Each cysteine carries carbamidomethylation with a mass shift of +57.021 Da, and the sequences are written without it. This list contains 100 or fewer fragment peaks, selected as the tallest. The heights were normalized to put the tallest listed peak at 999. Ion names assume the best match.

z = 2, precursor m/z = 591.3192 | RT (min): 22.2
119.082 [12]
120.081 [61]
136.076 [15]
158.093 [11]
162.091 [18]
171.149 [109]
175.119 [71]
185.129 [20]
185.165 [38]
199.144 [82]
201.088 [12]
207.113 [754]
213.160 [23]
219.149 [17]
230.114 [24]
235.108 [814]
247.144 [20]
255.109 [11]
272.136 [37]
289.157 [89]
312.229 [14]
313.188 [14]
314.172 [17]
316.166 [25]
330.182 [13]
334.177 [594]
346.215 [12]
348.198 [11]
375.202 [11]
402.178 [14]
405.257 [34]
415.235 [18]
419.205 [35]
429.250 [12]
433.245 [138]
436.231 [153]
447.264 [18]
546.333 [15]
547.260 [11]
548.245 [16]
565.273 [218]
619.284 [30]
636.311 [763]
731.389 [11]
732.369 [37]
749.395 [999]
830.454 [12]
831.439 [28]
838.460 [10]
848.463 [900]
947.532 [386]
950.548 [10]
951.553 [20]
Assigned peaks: 175.119 [y1 +R] | 436.231 [y3 +FN] | 565.273 [y4 +E] | 636.311 [y5 +A] | 749.395 [y6 +I] | 375.202 [y6++] | 848.463 [y7 +V] | 947.532 [y8 +V] | 235.108 [b2 +SF] | 334.177 [b3 +V] | 433.245 [b4 +V] | 546.333 [b5 +I] | 158.093 [y1-NH3] | 272.136 [y2-NH3] | 419.205 [y3-NH3] | 547.260 [y4-H2O] | 548.245 [y4-NH3] | 619.284 [y5-NH3] | 731.389 [y6-H2O] | 732.369 [y6-NH3] | 830.454 [y7-H2O] | 831.439 [y7-NH3] | 316.166 [b3-H2O] | 415.235 [b4-H2O] | 207.113 [a2] | 171.149 [int VV-CO] | 185.129 [int IA] | 185.165 [int VI-CO] | 199.144 [int VV] | 201.088 [int AE] | 213.160 [int VI] | 219.149 [int FV-CO] | 247.144 [int FV] | 312.229 [int VVI] | 314.172 [int IAE] | 346.215 [int FVV] | 120.081 [Imm-F]
ID: SFVVIAEFNR, 0.99
Mods: none | Chemical formula: C55H84N14O15 | Calculated monoisotopic mass: 1180.6241 Da | Backbone bonds with an ion: 7 of 9 | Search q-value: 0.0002 | Taxon: Vibrio cholerae | Order not fixed by the main ion series: S1-F2, F8-N9

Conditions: Biological source: Vibrio cholerae O1 biovar El Tor str. N16961. Conditions of this sample: strain: N16961; material: membrane fraction; fraction: gel band 10. The digesting enzyme was trypsin. MS/MS acquired on Orbitrap Fusion Lumos.